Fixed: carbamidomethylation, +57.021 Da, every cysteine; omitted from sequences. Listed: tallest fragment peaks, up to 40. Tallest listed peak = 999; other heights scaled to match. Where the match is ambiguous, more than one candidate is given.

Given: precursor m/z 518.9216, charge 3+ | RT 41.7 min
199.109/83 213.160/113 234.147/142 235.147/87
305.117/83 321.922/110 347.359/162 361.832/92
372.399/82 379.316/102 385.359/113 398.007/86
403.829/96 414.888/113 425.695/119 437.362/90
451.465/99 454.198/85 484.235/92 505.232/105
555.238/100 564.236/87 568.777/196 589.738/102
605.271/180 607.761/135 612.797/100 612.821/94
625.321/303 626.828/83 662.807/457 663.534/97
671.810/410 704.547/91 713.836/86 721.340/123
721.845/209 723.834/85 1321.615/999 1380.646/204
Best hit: unidentified

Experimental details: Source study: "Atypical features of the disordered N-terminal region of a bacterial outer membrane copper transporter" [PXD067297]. In terms of species, the sample is from Caulobacter vibrioides NA1000. Recorded for this sample: strain: NA1000; medium: PYE. The proteins had been digested by trypsin. Instrument used: timsTOF Pro.